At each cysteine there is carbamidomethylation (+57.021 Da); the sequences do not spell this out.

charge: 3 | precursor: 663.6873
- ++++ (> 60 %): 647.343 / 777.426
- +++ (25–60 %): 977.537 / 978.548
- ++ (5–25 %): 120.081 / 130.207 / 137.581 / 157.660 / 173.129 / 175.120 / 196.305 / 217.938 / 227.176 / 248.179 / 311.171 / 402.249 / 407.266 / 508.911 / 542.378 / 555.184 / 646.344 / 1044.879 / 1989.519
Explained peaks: 175.12 = y1, 402.25 = y3, 777.43 = y6, 977.54 = y8, 227.18 = b2, 120.08 = imm. F
Call: LLQSIAEPCSLDFLNLR
Posterior probability: 90%
Calculated mass: 1988.0401 Da
Precursor mass error: -0.0 ppm
Explained intensity: 36%
Backbone bonds with an ion: 5 of 16
Observed mass: 1988.040 Da
Order not fixed by the main ion series: Q3-C9, S10-L11, D12-L14, N15-L16

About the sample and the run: Organisms in this study: Spodoptera frugiperda and Trichoplusia ni. Sample conditions: strain: High Five; material: cells; extract: tryptic peptides, high pH reversed-phase prefractionated; method: MaxQuant Andromeda peak list, HCD FTMS. Proteins were proteolysed with trypsin. Fragment m/z values are singly charged equivalents where a charge could be assigned, and as recorded otherwise.